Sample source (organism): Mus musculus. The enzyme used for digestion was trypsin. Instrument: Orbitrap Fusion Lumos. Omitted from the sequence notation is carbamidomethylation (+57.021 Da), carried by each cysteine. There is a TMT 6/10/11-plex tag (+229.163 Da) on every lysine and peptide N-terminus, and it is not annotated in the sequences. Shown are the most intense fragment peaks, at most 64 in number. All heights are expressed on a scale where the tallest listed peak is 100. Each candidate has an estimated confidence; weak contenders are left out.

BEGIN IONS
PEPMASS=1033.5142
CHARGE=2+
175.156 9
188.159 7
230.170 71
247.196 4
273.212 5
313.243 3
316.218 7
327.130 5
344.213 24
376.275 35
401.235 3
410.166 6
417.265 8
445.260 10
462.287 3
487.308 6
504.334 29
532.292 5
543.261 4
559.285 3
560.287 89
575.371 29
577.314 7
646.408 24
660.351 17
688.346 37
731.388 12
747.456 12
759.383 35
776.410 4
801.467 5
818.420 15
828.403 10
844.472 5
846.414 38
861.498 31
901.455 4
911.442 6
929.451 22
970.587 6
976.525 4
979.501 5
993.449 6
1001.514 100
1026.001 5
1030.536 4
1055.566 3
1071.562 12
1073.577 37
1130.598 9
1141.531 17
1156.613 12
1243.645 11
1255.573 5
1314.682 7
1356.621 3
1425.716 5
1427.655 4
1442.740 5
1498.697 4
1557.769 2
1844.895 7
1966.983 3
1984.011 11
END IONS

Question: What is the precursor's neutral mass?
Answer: Evaluating 2 × (m/z − 1.00728) gives 2065.014 Da.

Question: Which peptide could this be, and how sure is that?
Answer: NTDQASM[Oxidation]PDNTAAQK
Est. probability: 99%
Alternative assignments: -

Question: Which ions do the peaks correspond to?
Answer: 230.170 -> tag ion, 316.218 -> a1, 327.130 -> internal-PDN, 344.213 -> b1, 376.275 -> y1, 417.265 -> a2, 445.260 -> b2, 487.308 -> y2-NH3, 504.334 -> y2, 532.292 -> a3, 543.261 -> b3-NH3, 560.287 -> b3, 575.371 -> y3, 646.408 -> y4, 660.351 -> a4, 688.346 -> b4, 731.388 -> a5, 747.456 -> y5, 759.383 -> b5, 818.420 -> a6, 828.403 -> b6-H2O, 844.472 -> y6-NH3, 846.414 -> b6, 861.498 -> y6, 929.451 -> b7-CH4SO, 976.525 -> y7, 993.449 -> b7, 1001.514 -> precursor-CH4SO^2+, 1055.566 -> y8-H2O, 1073.577 -> y8, 1141.531 -> b9-CH4SO, 1156.613 -> y9-CH4SO, 1243.645 -> y10-CH4SO, 1255.573 -> b10-CH4SO, 1314.682 -> y11-CH4SO, 1356.621 -> b11-CH4SO, 1427.655 -> b12-CH4SO, 1442.740 -> y12-CH4SO, 1498.697 -> b13-CH4SO, 1557.769 -> y13-CH4SO

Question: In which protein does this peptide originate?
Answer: Myosin-11 (Myh11, O08638), residues 366 to 380 (other genes whose proteins hold it: 1).

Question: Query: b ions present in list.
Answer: b1, b2, b3, b4, b5, b6 and b7.

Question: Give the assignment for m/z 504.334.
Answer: m/z 504.334, ion y2, the last 2 residues (QK), charge 1+.